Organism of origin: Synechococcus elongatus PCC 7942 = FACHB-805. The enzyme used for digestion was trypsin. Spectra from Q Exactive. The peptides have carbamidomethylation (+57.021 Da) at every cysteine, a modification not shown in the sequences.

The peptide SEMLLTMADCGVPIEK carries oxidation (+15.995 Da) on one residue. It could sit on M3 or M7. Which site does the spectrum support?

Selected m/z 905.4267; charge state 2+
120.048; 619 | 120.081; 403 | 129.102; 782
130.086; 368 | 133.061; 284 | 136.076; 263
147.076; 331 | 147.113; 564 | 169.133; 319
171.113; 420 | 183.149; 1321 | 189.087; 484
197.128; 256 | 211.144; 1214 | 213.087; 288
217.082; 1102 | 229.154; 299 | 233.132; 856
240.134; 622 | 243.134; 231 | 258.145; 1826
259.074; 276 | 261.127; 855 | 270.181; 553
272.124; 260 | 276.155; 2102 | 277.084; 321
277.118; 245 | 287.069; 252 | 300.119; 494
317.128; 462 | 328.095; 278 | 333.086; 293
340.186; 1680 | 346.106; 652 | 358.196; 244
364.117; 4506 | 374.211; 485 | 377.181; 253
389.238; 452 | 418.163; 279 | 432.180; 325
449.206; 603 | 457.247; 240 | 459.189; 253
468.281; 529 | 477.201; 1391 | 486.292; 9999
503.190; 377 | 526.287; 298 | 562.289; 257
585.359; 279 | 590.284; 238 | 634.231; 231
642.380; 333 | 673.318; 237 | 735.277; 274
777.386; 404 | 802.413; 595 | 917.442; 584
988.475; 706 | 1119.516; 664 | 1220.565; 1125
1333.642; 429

Site assignment: M3 (SEM[Oxidation]LLTMADCGVPIEK). b3 at 364.117, b4 at 477.201 and y11 at 1220.565 will fit M3 but will not fit M7.

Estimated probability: 99%
Peak annotations: 129.102 [y1-H2O], 130.086 [y1-NH3], 147.113 [y1], 169.133 [VP-CO internal], 183.149 [PI-CO internal], 189.087 [a2], 197.128 [VP internal], 211.144 [PI internal], 217.082 [b2], 233.132 [M[Oxidation]L-CO internal], 243.134 [IE internal], 258.145 [y2-H2O], 259.074 [EM[Oxidation]-H2O internal], 261.127 [M[Oxidation]L internal], 276.155 [y2], 277.084 [EM[Oxidation] internal], 300.119 [b3-CH4SO], 317.128 [CGV internal], 333.086 [DCG internal], 340.186 [PIE internal], 346.106 [b3-H2O], 364.117 [b3], 374.211 [M[Oxidation]LL internal], 389.238 [y3], 449.206 [a4], 459.189 [b4-H2O], 468.281 [y4-H2O], 477.201 [b4], 486.292 [y4], 526.287 [b5-CH4SO], 562.289 [a5], 585.359 [y5], 590.284 [b5], 642.380 [y6], 673.318 [b6-H2O], 802.413 [y7], 917.442 [y8], 988.475 [y9], 1119.516 [y10], 1220.565 [y11], 1333.642 [y12]